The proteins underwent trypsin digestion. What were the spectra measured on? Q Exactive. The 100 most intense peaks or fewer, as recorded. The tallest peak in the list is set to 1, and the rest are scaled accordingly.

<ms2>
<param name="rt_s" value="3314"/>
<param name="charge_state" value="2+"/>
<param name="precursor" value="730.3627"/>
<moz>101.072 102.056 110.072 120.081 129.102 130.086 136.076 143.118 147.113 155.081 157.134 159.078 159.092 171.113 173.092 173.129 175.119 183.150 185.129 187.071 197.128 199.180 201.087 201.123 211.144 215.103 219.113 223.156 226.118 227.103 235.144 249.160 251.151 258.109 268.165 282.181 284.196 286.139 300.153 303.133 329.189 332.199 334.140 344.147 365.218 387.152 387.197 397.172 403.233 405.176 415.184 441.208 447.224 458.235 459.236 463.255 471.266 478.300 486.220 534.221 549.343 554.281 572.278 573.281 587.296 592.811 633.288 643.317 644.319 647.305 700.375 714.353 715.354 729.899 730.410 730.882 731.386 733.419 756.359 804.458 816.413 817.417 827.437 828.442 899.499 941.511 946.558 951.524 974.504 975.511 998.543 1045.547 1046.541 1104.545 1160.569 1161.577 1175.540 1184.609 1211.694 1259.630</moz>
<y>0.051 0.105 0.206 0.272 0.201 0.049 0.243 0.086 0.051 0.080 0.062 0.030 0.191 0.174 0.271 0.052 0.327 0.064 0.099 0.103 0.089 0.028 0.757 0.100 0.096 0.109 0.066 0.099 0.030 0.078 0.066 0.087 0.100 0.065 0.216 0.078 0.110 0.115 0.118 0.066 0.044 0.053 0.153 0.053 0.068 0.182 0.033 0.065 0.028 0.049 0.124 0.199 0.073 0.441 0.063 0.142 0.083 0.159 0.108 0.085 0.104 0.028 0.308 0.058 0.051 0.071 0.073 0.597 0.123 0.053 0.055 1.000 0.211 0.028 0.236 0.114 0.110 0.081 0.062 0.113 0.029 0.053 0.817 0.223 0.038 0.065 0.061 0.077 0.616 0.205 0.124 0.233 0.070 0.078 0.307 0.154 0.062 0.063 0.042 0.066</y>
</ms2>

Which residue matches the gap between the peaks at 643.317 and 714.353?
The peaks are 71.036 apart, matching alanine (A) with residue mass 71.037.

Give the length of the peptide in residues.
14 residues.

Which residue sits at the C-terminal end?
It is arginine (R).

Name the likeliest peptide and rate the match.
AEVDAFLAANPGER
Estimated confidence: 99%

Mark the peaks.
102.056: imm E; 120.081: imm F; 155.081: internal PG; 157.134: internal LA-CO; 159.078: internal DA-CO; 173.092: a2+; 175.119: y1+; 185.129: internal LA; 187.071: internal DA; 201.087: b2+; 215.103: internal VD; 219.113: internal AF; 286.139: internal VDA; 300.153: b3+; 332.199: internal AFL; 334.140: internal DAF; 344.147: internal EVD; 397.172: b4-H2O+; 403.233: internal AFLA; 415.184: b4+; 441.208: y4-NH3+; 447.224: internal DAFL; 458.235: y4+; 459.236: y4+ isotope; 486.220: b5+; 572.278: y5+; 573.281: y5+ isotope; 633.288: b6+; 643.317: y6+; 644.319: y6+ isotope; 714.353: y7+; 715.354: y7+ isotope; 817.417: b8+; 827.437: y8+; 828.442: y8+ isotope; 974.504: y9+; 975.511: y9+ isotope; 1045.547: y10+; 1160.569: y11+; 1161.577: y11+ isotope; 1259.630: y12+

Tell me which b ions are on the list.
b2, b3, b4, b5, b6 and b8.